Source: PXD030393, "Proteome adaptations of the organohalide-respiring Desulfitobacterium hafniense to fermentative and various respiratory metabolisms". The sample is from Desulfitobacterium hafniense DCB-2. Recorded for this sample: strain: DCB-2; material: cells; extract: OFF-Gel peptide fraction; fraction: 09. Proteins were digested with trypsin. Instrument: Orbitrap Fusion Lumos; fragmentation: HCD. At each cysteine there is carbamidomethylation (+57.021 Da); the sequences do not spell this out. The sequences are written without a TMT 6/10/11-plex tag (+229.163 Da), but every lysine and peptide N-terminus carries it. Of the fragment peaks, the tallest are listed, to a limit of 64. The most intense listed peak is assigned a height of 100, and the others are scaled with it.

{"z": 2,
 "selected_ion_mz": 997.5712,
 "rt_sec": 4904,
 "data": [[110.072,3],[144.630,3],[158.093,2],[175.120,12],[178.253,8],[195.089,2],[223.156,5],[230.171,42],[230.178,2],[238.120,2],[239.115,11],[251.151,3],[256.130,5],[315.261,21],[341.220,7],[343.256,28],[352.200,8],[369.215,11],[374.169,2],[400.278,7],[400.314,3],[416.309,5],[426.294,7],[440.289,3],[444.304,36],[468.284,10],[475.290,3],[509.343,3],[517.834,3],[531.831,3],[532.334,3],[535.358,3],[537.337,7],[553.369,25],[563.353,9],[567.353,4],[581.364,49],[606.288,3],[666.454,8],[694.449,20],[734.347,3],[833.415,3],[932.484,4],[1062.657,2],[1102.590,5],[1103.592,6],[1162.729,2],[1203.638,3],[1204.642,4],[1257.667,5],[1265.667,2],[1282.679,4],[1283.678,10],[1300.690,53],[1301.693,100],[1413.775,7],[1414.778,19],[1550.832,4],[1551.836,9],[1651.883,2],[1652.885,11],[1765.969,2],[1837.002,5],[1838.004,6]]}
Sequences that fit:
1) ITHLPTGIVVQSQSER, probability 0.99
Modifications: only the fixed ones
Chemical formula: C84[13C]4H149N24[15N]O27
Theoretical neutral mass: 1993.1159 Da
Explained intensity: 66%
From protein: Peptide chain release factor 2 (prfB, B8FYY9)
Protein positions: 262-277
Organism: Desulfitobacterium hafniense
Order taken from the database: G7-I8, S12-E15
Peak assignments:
110.072	Imm-H
158.093	y1-NH3
175.120	y1
223.156	int(HL-CO)
230.171	cleaved tag
238.120	int(PTG-H2O)
239.115	int(TH)
251.151	int(HL)
256.130	int(PTG)
315.261	a1
343.256	b1
352.200	int(THL)
369.215	int(LPTG)
374.169	y3-NH3
416.309	a2
426.294	b2-H2O
440.289	int(IVVQ)
444.304	b2
468.284	int(PTGIV)
531.831	b8(2+)
532.334	b8(2+) 13C
553.369	a3
563.353	b3-H2O
567.353	int(PTGIVV)
581.364	b3
606.288	y5
666.454	a4
694.449	b4
734.347	y6
833.415	y7
932.484	y8
1062.657	b8
1102.590	y10
1103.592	y10 13C
1203.638	y11
1204.642	y11 13C
1282.679	y12-H2O
1300.690	y12
1413.775	y13
1550.832	y14
1651.883	y15